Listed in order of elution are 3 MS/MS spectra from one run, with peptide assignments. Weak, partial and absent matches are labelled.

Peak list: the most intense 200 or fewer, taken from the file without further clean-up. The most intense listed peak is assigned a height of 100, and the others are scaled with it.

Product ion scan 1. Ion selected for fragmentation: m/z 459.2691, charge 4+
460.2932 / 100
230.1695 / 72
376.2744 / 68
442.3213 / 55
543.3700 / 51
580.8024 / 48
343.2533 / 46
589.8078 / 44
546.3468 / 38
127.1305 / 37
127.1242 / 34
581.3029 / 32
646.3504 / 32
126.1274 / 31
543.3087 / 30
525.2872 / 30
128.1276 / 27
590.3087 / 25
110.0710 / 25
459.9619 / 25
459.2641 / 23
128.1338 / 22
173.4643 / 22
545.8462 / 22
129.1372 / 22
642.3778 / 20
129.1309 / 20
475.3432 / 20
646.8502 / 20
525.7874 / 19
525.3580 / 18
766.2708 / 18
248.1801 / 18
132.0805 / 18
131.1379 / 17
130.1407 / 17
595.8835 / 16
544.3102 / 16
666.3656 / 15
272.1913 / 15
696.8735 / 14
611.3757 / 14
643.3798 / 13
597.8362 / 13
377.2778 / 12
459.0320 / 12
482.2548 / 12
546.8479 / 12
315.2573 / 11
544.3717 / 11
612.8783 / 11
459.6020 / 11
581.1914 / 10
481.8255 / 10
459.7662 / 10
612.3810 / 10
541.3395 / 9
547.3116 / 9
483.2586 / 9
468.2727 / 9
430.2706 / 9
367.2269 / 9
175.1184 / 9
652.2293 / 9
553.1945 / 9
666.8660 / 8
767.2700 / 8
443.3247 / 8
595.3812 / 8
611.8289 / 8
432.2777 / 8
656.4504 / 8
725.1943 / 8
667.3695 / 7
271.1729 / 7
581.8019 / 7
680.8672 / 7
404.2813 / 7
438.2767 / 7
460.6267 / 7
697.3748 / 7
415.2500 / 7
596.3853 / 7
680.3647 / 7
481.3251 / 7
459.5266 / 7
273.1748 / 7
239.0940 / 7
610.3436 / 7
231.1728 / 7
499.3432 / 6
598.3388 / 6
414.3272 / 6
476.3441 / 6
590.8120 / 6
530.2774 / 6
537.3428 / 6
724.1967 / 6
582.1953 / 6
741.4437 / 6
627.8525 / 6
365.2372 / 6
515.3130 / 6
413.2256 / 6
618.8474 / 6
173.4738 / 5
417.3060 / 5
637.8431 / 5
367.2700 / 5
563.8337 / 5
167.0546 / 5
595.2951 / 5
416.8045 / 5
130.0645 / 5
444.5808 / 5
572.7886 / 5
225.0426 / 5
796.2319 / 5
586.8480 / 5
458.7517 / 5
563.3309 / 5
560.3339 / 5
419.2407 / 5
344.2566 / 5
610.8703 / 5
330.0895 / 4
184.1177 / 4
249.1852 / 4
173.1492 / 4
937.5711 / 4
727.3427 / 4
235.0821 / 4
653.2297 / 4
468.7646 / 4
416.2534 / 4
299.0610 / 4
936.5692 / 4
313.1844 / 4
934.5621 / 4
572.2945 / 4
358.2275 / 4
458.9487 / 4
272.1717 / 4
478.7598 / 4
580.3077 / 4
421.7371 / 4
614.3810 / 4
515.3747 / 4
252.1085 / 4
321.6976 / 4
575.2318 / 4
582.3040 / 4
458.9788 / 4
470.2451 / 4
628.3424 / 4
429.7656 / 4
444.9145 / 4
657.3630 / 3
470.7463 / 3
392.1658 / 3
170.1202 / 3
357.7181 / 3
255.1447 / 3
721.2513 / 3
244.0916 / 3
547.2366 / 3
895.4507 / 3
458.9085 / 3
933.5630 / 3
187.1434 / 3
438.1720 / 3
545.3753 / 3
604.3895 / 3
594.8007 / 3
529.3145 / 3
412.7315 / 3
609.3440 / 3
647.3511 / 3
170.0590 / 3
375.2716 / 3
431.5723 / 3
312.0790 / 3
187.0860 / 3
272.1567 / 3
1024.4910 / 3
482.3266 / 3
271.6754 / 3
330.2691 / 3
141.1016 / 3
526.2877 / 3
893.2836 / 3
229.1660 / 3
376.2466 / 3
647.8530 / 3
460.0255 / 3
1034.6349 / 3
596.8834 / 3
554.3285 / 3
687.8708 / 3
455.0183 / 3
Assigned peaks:
m/z 376.2744: y1 +K[+229.1629]
m/z 475.3432: y2 +V
m/z 741.4437: y4 +EH
m/z 525.2872: y6(2+) +NH[+57.0215]
m/z 589.8078: y7(2+) +E
m/z 646.3504: y8(2+) +L
m/z 696.8735: y9(2+) +T
m/z 343.2533: b1 +[+229.1629]-I
m/z 442.3213: b2 +V
m/z 543.3700: b3 +T
m/z 656.4504: b4 +L
m/z 547.3116: b7(2+) +ENH[+57.0215]
m/z 611.8289: b8(2+) +E
m/z 680.3647: b9(2+) +H
m/z 595.3812: y3-NH3
m/z 580.8024: y7-H2O(2+)
m/z 687.8708: y9-H2O(2+)
m/z 525.3580: b3-H2O
m/z 315.2573: a1
m/z 414.3272: a2
m/z 515.3747: a3
m/z 244.0916: EN internal
m/z 438.1720: ENH[+57.0215] internal
m/z 575.2318: NH[+57.0215]EH internal
m/z 110.0710: imm. H
m/z 230.1695: cleaved tag
m/z 126.1274: reporter ion
m/z 127.1242: reporter ion
m/z 127.1305: reporter ion
m/z 128.1276: reporter ion
m/z 128.1338: reporter ion
m/z 129.1309: reporter ion
m/z 129.1372: reporter ion
m/z 130.1407: reporter ion
m/z 131.1379: reporter ion
m/z 231.1728: cleaved tag 13C
m/z 344.2566: b1 13C
m/z 377.2778: y1 13C
m/z 443.3247: b2 13C
m/z 476.3441: y2 13C
m/z 525.7874: y6(2+) 13C
m/z 526.2877: y6(2+) 13C2
m/z 544.3717: b3 13C
m/z 545.3753: b3 13C2
m/z 581.3029: y7-H2O(2+) 13C
m/z 581.8019: y7-H2O(2+) 13C2
m/z 582.3040: y7-H2O(2+) 13C3
m/z 590.3087: y7(2+) 13C
m/z 590.8120: y7(2+) 13C2
m/z 646.8502: y8(2+) 13C
m/z 647.3511: y8(2+) 13C2
m/z 647.8530: y8(2+) 13C3
m/z 680.8672: b9(2+) 13C
m/z 697.3748: y9(2+) 13C
Putative peptide: [+229.1629]-IVTLENH[+57.0215]EHVK[+229.1629], 0.70 / none of these, 0.30

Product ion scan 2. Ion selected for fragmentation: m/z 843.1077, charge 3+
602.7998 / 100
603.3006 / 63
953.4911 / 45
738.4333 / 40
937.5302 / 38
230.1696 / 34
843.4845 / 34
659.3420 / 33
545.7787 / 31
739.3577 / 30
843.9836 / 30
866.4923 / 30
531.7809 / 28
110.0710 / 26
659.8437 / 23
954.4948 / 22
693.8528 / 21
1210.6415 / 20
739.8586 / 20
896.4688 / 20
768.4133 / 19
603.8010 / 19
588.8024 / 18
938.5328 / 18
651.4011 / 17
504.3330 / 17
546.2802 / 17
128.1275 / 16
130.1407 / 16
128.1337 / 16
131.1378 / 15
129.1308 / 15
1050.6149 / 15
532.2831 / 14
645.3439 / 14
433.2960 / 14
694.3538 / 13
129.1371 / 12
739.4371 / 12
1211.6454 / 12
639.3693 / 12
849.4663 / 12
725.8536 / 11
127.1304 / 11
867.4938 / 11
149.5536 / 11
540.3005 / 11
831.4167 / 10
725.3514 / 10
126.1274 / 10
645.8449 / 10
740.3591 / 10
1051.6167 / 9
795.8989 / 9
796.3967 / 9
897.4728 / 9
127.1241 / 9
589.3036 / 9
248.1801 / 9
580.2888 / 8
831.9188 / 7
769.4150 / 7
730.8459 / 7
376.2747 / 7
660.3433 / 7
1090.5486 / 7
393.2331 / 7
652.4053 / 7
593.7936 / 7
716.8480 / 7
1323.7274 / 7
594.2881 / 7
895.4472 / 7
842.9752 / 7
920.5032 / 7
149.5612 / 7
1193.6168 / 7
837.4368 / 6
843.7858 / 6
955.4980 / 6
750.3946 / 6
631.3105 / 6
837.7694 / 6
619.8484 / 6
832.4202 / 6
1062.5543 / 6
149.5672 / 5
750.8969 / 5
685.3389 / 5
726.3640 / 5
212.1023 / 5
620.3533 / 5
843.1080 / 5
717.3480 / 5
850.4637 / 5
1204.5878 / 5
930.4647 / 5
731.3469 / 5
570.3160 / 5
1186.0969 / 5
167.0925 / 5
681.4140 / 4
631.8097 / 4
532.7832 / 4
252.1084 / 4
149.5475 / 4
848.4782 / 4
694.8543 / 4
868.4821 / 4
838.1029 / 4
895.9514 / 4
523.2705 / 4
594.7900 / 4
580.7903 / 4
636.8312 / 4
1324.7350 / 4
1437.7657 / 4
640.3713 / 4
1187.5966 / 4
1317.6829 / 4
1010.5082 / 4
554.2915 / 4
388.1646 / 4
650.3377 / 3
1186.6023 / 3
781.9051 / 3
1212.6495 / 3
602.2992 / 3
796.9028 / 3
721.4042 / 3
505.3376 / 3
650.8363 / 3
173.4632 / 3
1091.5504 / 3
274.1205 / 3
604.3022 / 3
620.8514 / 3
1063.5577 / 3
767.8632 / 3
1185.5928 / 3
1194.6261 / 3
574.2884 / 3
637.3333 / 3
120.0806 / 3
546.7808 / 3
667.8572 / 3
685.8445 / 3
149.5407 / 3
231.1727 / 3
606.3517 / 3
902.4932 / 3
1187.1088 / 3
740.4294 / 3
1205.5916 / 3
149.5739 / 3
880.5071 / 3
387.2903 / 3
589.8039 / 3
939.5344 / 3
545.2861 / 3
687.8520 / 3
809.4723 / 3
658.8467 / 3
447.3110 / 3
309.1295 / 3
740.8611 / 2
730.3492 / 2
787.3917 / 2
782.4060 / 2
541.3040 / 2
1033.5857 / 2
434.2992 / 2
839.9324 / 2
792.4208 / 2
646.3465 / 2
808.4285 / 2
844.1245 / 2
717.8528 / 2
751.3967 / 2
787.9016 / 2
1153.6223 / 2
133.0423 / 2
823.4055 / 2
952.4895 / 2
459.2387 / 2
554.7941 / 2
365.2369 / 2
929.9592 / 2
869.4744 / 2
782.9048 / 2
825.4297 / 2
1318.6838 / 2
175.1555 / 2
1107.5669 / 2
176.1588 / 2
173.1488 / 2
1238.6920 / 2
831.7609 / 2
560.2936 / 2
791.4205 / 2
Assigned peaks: nothing assigned
Putative peptide: no peptide assigned

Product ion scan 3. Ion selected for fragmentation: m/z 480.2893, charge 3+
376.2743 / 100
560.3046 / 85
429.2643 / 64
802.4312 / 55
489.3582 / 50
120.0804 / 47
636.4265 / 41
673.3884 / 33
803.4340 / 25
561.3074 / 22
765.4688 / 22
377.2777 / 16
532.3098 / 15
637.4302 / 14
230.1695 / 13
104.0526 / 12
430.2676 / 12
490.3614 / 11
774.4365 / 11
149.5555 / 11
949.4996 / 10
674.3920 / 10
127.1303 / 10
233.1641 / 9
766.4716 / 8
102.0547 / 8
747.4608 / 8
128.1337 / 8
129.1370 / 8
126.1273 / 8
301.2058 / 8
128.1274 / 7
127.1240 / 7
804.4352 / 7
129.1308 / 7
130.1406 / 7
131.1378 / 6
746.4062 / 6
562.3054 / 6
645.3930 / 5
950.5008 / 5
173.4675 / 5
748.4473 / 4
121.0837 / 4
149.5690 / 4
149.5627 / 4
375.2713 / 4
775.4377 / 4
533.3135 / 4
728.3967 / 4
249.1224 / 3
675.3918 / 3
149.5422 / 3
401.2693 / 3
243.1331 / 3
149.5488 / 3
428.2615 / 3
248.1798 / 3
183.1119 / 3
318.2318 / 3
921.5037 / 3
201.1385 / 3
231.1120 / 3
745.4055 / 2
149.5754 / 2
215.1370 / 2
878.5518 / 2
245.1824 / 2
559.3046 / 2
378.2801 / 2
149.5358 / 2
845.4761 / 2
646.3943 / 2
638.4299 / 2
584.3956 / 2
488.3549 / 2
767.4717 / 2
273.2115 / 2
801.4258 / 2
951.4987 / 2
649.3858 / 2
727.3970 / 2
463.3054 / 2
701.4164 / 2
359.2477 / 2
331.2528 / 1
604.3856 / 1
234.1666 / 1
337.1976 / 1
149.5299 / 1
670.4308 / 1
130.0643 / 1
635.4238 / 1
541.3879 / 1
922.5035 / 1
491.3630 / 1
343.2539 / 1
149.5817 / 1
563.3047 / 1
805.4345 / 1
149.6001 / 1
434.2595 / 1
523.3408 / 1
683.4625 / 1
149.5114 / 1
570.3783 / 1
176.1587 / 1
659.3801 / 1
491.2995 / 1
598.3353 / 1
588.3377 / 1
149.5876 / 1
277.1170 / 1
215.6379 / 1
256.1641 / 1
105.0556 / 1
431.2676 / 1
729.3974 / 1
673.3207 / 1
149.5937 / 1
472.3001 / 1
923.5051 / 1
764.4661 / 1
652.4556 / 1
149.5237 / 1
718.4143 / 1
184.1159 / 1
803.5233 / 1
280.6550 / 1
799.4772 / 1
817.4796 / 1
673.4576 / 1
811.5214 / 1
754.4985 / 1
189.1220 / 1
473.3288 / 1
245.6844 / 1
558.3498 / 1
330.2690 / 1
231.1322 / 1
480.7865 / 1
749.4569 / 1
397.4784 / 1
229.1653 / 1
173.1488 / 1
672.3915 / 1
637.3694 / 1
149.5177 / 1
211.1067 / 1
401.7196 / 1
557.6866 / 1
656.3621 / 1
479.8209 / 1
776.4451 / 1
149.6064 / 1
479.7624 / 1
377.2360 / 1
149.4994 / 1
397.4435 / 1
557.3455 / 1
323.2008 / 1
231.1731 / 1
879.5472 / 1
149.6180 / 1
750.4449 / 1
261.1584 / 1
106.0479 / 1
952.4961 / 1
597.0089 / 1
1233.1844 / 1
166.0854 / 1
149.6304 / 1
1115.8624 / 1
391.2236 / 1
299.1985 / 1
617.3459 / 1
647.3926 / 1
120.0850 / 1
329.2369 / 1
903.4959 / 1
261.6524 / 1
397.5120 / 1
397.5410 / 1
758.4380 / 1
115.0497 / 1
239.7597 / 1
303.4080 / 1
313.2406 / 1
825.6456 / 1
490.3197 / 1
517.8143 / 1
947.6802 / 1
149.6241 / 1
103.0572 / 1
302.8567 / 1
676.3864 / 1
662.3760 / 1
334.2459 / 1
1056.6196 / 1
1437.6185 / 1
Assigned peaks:
m/z 376.2743: y1 +K[+229.1629]
m/z 489.3582: y2 +I
m/z 245.1824: y2(2+)
m/z 636.4265: y3 +F
m/z 765.4688: y4 +E
m/z 878.5518: y5 +L
m/z 301.2058: b1 +[+229.1629]-A
m/z 429.2643: b2 +Q
m/z 560.3046: b3 +M
m/z 673.3884: b4 +L
m/z 802.4312: b5 +E
m/z 949.4996: b6 +F
m/z 359.2477: y1-NH3
m/z 747.4608: y4-H2O
m/z 748.4473: y4-NH3
m/z 656.3621: b4-NH3
m/z 273.2115: a1
m/z 401.2693: a2
m/z 532.3098: a3
m/z 645.3930: a4
m/z 774.4365: a5
m/z 921.5037: a6
m/z 215.1370: LE-CO internal
m/z 233.1641: FI-CO internal
m/z 243.1331: LE internal
m/z 249.1224: EF-CO internal
m/z 261.1584: FI internal
m/z 277.1170: EF internal
m/z 102.0547: imm. E
m/z 104.0526: imm. M
m/z 120.0804: imm. F
m/z 230.1695: cleaved tag
m/z 126.1273: reporter ion
m/z 127.1240: reporter ion
m/z 127.1303: reporter ion
m/z 128.1274: reporter ion
m/z 128.1337: reporter ion
m/z 129.1308: reporter ion
m/z 129.1370: reporter ion
m/z 130.1406: reporter ion
m/z 131.1378: reporter ion
m/z 103.0572: imm. E 13C
m/z 105.0556: imm. M 13C
m/z 121.0837: imm. F 13C
m/z 231.1731: cleaved tag 13C
m/z 234.1666: FI-CO internal 13C
m/z 245.6844: y2(2+) 13C
m/z 377.2777: y1 13C
m/z 378.2801: y1 13C2
m/z 430.2676: b2 13C
m/z 431.2676: b2 13C2
m/z 490.3614: y2 13C
m/z 491.3630: y2 13C2
m/z 533.3135: a3 13C
m/z 561.3074: b3 13C
m/z 562.3054: b3 13C2
m/z 563.3047: b3 13C3
m/z 637.4302: y3 13C
m/z 638.4299: y3 13C2
m/z 646.3943: a4 13C
m/z 647.3926: a4 13C2
m/z 674.3920: b4 13C
m/z 675.3918: b4 13C2
m/z 749.4569: y4-NH3 13C
m/z 766.4716: y4 13C
m/z 767.4717: y4 13C2
m/z 775.4377: a5 13C
m/z 776.4451: a5 13C2
m/z 803.4340: b5 13C
m/z 804.4352: b5 13C2
m/z 805.4345: b5 13C3
m/z 879.5472: y5 13C
m/z 922.5035: a6 13C
m/z 923.5051: a6 13C2
m/z 950.5008: b6 13C
m/z 951.4987: b6 13C2
m/z 952.4961: b6 13C3
Putative peptide: [+229.1629]-AQMLEFIK[+229.1629] picked at isotope +1, 0.99

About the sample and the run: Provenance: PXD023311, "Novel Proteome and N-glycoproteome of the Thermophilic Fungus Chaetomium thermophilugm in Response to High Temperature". Organism: Thermochaetoides thermophila. Digestion was done with trypsin. The instrument in this experiment was Q Exactive Plus; ions were fragmented by HCD.